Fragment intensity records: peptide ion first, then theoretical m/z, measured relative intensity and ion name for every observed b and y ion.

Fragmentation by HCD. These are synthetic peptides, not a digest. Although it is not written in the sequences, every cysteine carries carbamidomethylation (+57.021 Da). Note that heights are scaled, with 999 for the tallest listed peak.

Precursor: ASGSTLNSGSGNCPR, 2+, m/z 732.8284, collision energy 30
159.0764/60 <b2>
175.1190/20 <y1>
272.1717/170 <y2>
303.1299/60 <b4>
404.1776/50 <b5>
432.2024/90 <y3>
474.7012/20 <y9(2+)>
517.2617/60 <b6>
531.2433/30 <y10(2+)>
546.2453/40 <y4>
603.2668/170 <y5>
631.3046/40 <b7>
690.2988/150 <y6>
697.3099/30 <y14(2+)>
718.3366/30 <b8>
747.3203/500 <y7>
834.3523/639 <y8>
948.3952/999 <y9>
1061.4792/360 <y10>
1162.5270/170 <y11>
1249.5590/30 <y12>
1306.5804/40 <y13>

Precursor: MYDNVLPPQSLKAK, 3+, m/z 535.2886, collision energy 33
147.1128/110 <y1>
218.1499/70 <y2>
295.1111/90 <b2>
346.2449/40 <y3>
386.2398/170 <y7(2+)>
410.1380/60 <b3>
434.7662/839 <y8(2+)>
459.3289/30 <y4>
491.3082/50 <y9(2+)>
524.1810/170 <b4>
546.3610/120 <y5>
623.2494/310 <b5>
655.3774/20 <y12(2+)>
674.4196/70 <y6>
729.3765/10 <b13(2+)>
736.3334/30 <b6>
736.9090/40 <y13(2+)>
771.4723/480 <y7>
868.5251/999 <y8>
981.6091/110 <y9>

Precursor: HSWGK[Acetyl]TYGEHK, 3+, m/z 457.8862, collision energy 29
147.1128/170 <y1>
225.0982/509 <b2>
235.6215/30 <y4(2+)>
284.1717/509 <y2>
317.1532/200 <y5(2+)>
319.6559/170 <b5(2+)>
367.6770/100 <y6(2+)>
370.1797/250 <b6(2+)>
411.1775/160 <b3>
413.2143/70 <y3>
468.1990/160 <b4>
470.2358/999 <y4>
574.2802/20 <y9(2+)>
613.2729/60 <b10(2+)>
617.7962/30 <y10(2+)>
633.2991/809 <y5>
638.3045/480 <b5>
734.3468/799 <y6>
739.3522/170 <b6>
961.4738/80 <y8>

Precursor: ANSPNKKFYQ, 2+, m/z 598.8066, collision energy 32
147.0764/999 <y1>
186.0873/859 <b2>
273.1194/290 <b3>
310.1397/470 <y2>
414.2242/50 <y6(2+)>
444.2403/40 <b8(2+)>
457.2082/40 <y3>
462.7505/589 <y7(2+)>
484.2150/20 <b5>
506.2665/829 <y8(2+)>
525.7720/100 <b9(2+)>
563.2880/170 <y9(2+)>
585.3031/220 <y4>
612.3100/40 <b6>
713.3981/170 <y5>
740.4050/160 <b7>
827.4410/160 <y6>
887.4734/210 <b8>
924.4938/549 <y7>
1011.5258/180 <y8>
1050.5367/180 <b9>

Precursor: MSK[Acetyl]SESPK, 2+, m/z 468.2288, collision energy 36
147.1128/390 <y1>
219.0798/120 <b2>
244.1656/999 <y2>
331.1976/470 <y3>
359.1925/40 <y6(2+)>
389.1853/50 <b3>
402.7085/40 <y7(2+)>
460.2402/120 <y4>
547.2722/669 <y5>
717.3777/300 <y6>
804.4098/599 <y7>

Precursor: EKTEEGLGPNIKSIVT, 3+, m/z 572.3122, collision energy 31
120.0655/999 <y1>
219.1339/220 <y2>
258.1448/60 <b2>
359.1925/30 <b3>
394.1953/20 <b7(2+)>
436.2660/170 <y8(2+)>
464.7767/10 <y9(2+)>
488.2351/40 <b4>
547.3450/80 <y5>
584.7958/20 <b11(2+)>
617.2777/50 <b5>
648.8433/50 <b12(2+)>
660.4291/30 <y6>
692.3594/240 <b13(2+)>
729.3959/20 <y14(2+)>
748.9014/160 <b14(2+)>
774.4720/40 <y7>
787.3832/120 <b7>
798.4356/80 <b15(2+)>
844.4047/80 <b8>
871.5247/50 <y8>
928.5462/40 <y9>
1055.5004/50 <b10>
1168.5845/90 <b11>

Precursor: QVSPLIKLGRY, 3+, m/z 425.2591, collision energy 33
182.0812/90 <y1>
228.1343/130 <b2>
315.1663/20 <b3>
318.6950/50 <y5(2+)>
375.2371/60 <y6(2+)>
395.2037/270 <y3>
431.7791/70 <y7(2+)>
480.3055/539 <y8(2+)>
508.2878/589 <y4>
523.8215/370 <y9(2+)>
525.3031/10 <b5>
636.3828/999 <y5>
638.3872/30 <b6>
749.4669/629 <y6>
862.5509/250 <y7>
959.6036/330 <y8>

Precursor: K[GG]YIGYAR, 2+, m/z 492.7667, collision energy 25
175.1190/70 <y1>
246.1561/110 <y2>
406.2085/260 <b2>
409.2194/60 <y3>
466.2408/699 <y4>
519.2925/330 <b3>
576.3140/20 <b4>
579.3250/999 <y5>
739.3774/60 <b5>
742.3882/270 <y6>
810.4145/30 <b6>

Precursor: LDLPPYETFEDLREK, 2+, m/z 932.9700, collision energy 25
229.1183/20 <b2>
342.2024/30 <b3>
439.2551/20 <b4>
545.3406/50 <y4>
660.3675/10 <y5>
713.8461/30 <y11(2+)>
762.3724/999 <y12(2+)>
818.9145/240 <y13(2+)>
828.4138/20 <b7>
876.4280/10 <y14(2+)>
936.4785/20 <y7>
1037.5262/40 <y8>
1166.5688/20 <y9>
1426.6849/110 <y11>
1523.7377/70 <y12>

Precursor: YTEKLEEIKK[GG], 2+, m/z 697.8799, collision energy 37
261.1557/859 <y1>
265.1183/200 <b2>
389.2507/999 <y2>
502.3347/270 <y3>
631.3774/180 <y4>
635.3399/250 <b5>
760.4199/340 <y5>
873.5040/440 <y6>
893.4251/160 <b7>
1001.5990/130 <y7>

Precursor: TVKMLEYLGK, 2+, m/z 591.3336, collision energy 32
147.1128/190 <y1>
201.1234/240 <b2>
204.1343/430 <y2>
317.2183/190 <y3>
329.2183/30 <b3>
460.2588/130 <b4>
480.2816/200 <y4>
491.2755/999 <y8(2+)>
540.8098/80 <y9(2+)>
609.3243/200 <y5>
702.3855/70 <b6>
722.4083/420 <y6>
853.4488/809 <y7>
865.4488/60 <b7>
978.5328/40 <b8>
981.5438/749 <y8>
1035.5543/20 <b9>